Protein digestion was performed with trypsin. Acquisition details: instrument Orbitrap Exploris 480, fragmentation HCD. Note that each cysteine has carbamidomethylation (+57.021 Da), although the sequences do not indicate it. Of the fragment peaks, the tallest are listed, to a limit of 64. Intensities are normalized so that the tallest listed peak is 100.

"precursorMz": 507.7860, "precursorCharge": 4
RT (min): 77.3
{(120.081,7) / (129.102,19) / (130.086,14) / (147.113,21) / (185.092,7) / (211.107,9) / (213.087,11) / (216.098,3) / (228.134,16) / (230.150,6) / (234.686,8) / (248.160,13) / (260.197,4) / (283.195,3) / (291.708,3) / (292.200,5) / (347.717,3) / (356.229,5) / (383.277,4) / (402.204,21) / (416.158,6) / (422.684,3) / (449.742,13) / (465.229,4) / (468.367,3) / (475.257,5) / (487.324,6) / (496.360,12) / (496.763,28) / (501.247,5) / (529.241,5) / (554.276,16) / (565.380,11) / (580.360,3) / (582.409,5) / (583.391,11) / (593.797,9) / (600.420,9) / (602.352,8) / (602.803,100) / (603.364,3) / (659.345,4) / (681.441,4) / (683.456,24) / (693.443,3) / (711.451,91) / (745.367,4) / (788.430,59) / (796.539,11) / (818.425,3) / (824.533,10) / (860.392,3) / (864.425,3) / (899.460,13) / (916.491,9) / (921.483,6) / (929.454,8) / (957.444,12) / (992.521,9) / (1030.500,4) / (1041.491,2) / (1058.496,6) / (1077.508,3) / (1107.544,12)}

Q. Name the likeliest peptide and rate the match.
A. IRLLSQIPDAGMRESLTK
Estimated confidence: almost certain

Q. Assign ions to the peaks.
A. 129.102 y1-18; 130.086 y1-17; 147.113 y1; 185.092 int PD-28; 213.087 int PD; 216.098 int SQ; 230.150 y2-18; 248.160 y2; 283.195 b5-18^2; 292.200 b5^2; 347.717 b6-17^2; 356.229 b6^2; 383.277 b3; 402.204 y11^3; 468.367 a4; 496.360 b4; 496.763 y9^2; 554.276 y10^2; 565.380 b5-18; 583.391 b5; 593.797 y11-18^2; 602.803 y11^2; 659.345 y12^2; 683.456 a6; 693.443 b6-18; 711.451 b6; 796.539 a7; 824.533 b7; 921.483 y8; 992.521 y9; 1107.544 y10

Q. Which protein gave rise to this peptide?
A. Uncharacterized protein LOC113503378 (LOC113503378, A0A7E5WK63), residues 203 to 220.

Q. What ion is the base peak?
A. m/z 602.803 corresponds to y11^2, i.e. the last 11 residues (PDAGMRESLTK), charge 2+.

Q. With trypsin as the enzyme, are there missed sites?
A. The count is 2, after R2 and R13.

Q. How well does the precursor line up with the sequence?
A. Compared with the calculated m/z (507.7872), the error amounts to -2.4 ppm.